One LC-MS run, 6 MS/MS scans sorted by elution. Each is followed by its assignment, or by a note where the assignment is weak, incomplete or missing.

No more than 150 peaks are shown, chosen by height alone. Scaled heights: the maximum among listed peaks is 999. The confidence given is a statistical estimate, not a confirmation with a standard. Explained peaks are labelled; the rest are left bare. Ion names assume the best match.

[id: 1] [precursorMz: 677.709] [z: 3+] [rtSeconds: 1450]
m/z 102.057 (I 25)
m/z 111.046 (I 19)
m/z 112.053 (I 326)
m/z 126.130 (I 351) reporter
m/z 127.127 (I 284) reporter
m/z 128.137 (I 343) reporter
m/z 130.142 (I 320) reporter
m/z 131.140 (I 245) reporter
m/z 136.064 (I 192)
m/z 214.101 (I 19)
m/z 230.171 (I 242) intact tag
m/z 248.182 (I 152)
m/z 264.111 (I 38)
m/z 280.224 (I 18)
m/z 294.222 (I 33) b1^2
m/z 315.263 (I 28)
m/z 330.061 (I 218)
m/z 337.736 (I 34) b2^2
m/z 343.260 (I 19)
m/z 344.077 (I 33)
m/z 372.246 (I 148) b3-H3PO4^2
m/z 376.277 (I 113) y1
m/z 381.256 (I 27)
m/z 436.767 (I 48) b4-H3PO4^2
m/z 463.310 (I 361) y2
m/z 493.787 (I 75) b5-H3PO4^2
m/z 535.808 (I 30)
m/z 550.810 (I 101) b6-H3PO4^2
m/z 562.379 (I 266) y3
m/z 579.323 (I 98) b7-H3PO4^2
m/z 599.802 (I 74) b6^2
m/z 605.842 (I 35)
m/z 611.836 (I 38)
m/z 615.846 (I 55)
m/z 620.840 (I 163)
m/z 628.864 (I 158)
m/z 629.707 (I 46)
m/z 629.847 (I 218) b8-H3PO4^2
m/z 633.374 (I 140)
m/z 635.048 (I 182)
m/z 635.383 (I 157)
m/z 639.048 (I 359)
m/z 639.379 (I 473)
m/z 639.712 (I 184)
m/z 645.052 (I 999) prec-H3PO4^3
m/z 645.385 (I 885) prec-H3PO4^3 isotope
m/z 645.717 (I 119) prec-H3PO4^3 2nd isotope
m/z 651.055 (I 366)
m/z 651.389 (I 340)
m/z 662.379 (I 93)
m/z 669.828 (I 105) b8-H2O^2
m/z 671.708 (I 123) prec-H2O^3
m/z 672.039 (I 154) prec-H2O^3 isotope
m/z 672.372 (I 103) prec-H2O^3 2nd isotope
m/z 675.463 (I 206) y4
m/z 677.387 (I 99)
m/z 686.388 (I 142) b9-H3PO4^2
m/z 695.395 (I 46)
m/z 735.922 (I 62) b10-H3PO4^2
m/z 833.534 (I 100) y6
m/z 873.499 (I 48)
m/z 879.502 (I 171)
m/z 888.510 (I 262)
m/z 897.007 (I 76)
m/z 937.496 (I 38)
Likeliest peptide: [+229.1629]-K[+229.1629]SS[+79.9663]ENNGTLVSK[+229.1629]
Probability correct: 90%
Runners-up: [+229.1629]-K[+229.1629]S[+79.9663]SENNGTLVSK[+229.1629] (confidence 5%)
The site of the modification is ambiguous.

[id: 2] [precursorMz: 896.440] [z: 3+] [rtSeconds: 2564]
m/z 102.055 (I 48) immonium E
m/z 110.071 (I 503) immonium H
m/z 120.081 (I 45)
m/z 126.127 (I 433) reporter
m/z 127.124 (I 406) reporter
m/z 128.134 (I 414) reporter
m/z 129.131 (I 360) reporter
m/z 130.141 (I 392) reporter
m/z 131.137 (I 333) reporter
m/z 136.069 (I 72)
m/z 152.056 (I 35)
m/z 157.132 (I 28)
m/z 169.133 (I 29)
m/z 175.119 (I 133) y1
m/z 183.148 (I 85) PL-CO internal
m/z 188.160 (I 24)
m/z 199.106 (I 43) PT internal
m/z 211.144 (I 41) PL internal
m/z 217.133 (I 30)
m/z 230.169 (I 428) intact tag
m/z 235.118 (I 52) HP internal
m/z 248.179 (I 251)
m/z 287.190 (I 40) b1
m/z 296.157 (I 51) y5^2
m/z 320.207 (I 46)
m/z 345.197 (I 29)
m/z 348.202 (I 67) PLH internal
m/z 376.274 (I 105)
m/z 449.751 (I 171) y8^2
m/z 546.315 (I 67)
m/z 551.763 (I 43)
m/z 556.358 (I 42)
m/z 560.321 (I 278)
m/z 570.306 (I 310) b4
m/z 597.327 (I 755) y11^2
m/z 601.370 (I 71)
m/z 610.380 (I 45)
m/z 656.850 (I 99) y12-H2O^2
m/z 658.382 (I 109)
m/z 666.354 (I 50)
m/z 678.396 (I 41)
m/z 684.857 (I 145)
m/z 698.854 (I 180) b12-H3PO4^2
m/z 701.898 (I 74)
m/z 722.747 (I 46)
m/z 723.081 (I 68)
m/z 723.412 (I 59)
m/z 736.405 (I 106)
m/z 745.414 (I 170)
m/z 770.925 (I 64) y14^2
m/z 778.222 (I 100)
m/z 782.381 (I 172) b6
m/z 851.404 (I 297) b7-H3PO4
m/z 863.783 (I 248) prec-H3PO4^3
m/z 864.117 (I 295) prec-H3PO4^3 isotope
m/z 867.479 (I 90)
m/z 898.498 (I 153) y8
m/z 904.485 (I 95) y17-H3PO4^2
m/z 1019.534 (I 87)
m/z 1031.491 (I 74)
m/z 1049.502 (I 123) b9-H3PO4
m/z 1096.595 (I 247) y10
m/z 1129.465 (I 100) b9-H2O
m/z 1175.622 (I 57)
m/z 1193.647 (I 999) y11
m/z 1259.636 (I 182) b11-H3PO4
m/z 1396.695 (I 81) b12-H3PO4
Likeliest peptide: [+229.1629]-GPGEPDS[+79.9663]PTPLHPPTPPILSTDR
Probability correct: 90%
Runners-up: [+229.1629]-GPGEPDSPT[+79.9663]PLHPPTPPILSTDR (confidence 5%)
The site of the modification is ambiguous.

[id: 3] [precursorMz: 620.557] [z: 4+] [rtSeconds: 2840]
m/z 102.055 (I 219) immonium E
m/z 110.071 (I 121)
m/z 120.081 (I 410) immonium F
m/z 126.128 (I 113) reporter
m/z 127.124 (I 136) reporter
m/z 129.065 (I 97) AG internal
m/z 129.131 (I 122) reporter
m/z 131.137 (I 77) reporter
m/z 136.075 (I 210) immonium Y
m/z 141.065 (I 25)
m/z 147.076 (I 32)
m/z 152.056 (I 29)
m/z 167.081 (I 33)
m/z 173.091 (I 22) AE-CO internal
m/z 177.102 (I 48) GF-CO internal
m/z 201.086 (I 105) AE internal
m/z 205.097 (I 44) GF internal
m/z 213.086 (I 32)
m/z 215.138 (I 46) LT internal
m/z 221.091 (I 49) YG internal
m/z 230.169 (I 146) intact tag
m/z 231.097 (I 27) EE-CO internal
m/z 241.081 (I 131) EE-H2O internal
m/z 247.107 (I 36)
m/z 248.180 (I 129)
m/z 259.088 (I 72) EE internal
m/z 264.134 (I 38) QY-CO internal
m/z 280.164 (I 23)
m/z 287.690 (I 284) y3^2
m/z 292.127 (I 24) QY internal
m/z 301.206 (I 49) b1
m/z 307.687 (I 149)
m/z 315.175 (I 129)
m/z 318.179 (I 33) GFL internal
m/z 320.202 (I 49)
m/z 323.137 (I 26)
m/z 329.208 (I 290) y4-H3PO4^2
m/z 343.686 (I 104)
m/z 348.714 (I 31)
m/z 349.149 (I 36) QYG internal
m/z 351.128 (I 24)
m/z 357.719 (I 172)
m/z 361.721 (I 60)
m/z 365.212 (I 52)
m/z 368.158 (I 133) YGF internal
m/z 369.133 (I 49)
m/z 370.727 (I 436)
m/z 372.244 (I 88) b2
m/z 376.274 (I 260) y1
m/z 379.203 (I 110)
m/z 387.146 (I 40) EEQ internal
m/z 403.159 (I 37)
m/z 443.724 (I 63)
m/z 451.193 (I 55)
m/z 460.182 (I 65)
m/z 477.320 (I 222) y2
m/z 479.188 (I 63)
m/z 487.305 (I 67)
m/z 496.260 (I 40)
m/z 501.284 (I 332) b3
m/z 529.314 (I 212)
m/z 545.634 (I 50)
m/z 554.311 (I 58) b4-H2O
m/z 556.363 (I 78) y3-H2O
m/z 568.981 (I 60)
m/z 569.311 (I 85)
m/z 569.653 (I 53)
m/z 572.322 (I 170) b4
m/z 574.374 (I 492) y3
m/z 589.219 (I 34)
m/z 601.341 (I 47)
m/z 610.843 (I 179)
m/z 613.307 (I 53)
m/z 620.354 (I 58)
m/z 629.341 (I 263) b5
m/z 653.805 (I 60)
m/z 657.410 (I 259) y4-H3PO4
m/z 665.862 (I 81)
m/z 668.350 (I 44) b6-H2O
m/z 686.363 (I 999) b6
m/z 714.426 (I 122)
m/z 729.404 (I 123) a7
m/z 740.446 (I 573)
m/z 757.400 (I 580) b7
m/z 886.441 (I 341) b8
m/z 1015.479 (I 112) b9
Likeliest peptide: [+229.1629]-AAEAGGAEEQYGFLTT[+79.9663]PTK[+229.1629]
Probability correct: 99%
Runners-up: none

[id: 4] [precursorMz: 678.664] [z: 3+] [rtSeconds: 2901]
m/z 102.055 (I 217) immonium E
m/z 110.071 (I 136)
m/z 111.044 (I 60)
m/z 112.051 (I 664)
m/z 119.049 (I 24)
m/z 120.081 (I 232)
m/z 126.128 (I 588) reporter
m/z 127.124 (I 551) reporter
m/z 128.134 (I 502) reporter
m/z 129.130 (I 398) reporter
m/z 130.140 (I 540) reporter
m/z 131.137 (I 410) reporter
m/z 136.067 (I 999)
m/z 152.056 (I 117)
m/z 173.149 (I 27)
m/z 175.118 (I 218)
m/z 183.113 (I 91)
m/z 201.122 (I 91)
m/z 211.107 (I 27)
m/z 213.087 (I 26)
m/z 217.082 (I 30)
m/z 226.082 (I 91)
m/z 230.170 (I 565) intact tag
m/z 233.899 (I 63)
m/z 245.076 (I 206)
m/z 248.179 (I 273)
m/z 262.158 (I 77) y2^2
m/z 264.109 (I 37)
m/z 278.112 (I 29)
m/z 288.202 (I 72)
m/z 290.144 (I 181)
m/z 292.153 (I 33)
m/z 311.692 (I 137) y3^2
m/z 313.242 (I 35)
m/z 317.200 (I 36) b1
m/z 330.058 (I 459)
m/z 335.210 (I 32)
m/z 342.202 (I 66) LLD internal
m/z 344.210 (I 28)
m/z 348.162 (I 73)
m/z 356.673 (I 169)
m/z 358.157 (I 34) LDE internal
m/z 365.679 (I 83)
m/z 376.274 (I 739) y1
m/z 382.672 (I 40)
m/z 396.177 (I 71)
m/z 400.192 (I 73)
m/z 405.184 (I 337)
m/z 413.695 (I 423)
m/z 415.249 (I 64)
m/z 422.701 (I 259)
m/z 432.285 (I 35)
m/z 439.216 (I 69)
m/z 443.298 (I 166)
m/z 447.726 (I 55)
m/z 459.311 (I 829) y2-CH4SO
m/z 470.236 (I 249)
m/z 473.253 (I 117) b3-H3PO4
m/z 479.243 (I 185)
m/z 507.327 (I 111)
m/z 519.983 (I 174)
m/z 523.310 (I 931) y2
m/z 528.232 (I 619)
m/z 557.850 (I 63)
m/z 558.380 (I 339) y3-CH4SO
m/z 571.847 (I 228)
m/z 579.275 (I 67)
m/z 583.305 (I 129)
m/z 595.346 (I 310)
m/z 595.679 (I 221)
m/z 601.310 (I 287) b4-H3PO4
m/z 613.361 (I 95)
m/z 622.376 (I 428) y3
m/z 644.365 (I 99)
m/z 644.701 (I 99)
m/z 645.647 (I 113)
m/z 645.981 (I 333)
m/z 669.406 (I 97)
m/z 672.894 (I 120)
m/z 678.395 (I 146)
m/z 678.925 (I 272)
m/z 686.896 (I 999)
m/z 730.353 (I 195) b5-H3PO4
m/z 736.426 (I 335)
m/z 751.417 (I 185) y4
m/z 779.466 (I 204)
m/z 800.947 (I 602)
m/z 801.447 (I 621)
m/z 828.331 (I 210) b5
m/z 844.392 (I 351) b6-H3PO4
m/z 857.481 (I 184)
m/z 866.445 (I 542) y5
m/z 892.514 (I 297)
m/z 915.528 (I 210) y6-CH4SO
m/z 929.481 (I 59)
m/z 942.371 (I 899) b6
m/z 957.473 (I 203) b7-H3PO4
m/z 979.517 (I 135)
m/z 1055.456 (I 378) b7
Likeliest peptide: [+229.1629]-SSS[+79.9663]QENLLDEVM[+15.9949]K[+229.1629]
Probability correct: 60%
Runners-up: [+229.1629]-SS[+79.9663]SQENLLDEVM[+15.9949]K[+229.1629] (confidence 35%)
The site of the modification is ambiguous.

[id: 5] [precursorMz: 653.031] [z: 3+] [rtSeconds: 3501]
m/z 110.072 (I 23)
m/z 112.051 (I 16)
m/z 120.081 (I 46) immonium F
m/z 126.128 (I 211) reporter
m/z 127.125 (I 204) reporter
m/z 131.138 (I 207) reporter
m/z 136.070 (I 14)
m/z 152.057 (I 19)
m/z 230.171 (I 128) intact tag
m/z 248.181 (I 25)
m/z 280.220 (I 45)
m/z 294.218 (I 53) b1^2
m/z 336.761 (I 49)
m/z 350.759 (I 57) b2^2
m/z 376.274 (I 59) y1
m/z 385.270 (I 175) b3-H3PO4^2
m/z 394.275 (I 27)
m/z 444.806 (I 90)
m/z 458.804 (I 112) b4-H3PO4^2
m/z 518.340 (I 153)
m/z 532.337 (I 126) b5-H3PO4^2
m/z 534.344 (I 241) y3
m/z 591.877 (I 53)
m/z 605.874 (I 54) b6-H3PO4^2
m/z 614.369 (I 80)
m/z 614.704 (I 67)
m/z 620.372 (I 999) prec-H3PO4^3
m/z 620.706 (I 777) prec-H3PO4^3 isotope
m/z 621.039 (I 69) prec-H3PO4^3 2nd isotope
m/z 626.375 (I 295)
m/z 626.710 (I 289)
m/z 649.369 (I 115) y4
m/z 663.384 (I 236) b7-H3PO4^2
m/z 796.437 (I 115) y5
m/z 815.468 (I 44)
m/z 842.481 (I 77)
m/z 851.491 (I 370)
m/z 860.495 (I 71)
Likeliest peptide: [+229.1629]-K[+229.1629]LS[+79.9663]FFFDGTK[+229.1629]
Probability correct: 99%
Runners-up: none

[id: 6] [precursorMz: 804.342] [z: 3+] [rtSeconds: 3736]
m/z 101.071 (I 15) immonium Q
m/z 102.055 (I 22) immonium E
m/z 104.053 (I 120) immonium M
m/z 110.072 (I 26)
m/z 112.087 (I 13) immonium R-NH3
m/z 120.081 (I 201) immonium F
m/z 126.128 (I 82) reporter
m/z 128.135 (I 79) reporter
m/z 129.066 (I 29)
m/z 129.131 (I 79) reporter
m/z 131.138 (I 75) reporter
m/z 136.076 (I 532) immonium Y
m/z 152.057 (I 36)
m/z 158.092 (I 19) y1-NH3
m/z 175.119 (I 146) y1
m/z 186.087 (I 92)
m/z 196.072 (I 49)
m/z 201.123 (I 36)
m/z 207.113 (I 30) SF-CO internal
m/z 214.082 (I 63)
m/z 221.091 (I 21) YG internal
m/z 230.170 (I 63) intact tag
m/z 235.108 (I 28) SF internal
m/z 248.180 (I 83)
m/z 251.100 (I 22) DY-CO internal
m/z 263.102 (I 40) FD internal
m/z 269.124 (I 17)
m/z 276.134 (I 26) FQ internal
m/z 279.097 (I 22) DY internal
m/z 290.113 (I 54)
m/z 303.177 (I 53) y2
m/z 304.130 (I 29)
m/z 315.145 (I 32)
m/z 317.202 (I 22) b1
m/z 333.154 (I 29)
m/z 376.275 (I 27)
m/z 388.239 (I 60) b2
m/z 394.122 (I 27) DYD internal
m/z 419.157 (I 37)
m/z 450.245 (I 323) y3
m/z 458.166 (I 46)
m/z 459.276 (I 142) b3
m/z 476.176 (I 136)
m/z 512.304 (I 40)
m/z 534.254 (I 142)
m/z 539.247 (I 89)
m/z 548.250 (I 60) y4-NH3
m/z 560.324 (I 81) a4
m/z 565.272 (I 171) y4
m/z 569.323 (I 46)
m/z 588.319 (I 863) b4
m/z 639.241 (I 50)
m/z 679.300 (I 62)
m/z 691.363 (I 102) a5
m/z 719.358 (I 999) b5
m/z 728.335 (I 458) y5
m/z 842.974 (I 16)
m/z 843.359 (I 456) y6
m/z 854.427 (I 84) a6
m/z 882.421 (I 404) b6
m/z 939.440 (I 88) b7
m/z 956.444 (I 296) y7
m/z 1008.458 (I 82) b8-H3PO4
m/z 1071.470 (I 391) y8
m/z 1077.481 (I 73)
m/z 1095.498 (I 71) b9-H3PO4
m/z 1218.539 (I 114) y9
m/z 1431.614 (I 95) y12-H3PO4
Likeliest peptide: [+229.1629]-SAAEMYGS[+79.9663]SFDLDYDFQR
Probability correct: 65%
Runners-up: [+229.1629]-SAAEMYGSS[+79.9663]FDLDYDFQR (confidence 30%)
The site of the modification is ambiguous.

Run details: The sample was prepared from Homo sapiens. Conditions of this sample: strain: NCI-H1155; material: cells; health: lung cancer cell line; dose: 1 µM; time: 3 h; extract: IMAC phosphopeptide enrichment; tmt channels: DMSO vehicle, foretinib, cabozantinib (duplicates each). enzyme=trypsin. What were the spectra measured on? Q Exactive.